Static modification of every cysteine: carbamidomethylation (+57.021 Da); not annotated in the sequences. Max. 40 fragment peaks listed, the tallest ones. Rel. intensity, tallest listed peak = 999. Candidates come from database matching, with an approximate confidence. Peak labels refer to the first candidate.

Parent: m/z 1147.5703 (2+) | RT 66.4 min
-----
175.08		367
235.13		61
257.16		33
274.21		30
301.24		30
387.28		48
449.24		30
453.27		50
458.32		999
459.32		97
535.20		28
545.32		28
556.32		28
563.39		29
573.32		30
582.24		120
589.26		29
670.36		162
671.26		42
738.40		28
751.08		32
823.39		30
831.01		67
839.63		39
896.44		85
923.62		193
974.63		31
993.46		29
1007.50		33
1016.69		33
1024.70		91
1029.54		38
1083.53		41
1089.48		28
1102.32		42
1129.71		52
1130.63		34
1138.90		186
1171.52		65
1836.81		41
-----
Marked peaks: 175.08 is y1; 235.13 is a2; 257.16 is y2-17; 274.21 is y2; 387.28 is y3; 449.24 is b4; 458.32 is y4; 459.32 is y4 13C; 535.20 is a5; 545.32 is b5-18; 556.32 is y5-17; 563.39 is b5; 573.32 is y5; 670.36 is y6; 671.26 is y6 13C; 751.08 is y13(2+); 831.01 is y14(2+); 896.44 is y8-17; 923.62 is y16(2+); 993.46 is b9; 1007.50 is y18-18(2+); 1016.69 is y18(2+); 1089.48 is b10-17; 1171.52 is y10-17; 1836.81 is b16
Peptide: VYGENACQALFQSRPDAIVR
Estimated probability: 99%
Mods: only the fixed ones
Precursor error: -0.6 ppm
Explained intensity: 76%
Bonds covered: 12 of 19
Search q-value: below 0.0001
Residues whose order the peaks leave open: V1-Y2, G3-E4, Q8-A9, L10-R14

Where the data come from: The material is from Salmonella phage SPN3US. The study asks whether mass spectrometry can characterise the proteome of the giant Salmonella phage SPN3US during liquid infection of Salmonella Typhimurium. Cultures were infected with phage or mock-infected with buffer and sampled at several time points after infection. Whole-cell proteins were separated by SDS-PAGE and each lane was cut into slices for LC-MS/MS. Recorded for this sample: material: cells; medium: M9CA medium with glucose. Peptides were generated by digestion with trypsin. Instrument of acquisition: Orbitrap Fusion Lumos. Low-resolution MS/MS; allow 0.5 m/z on fragment masses.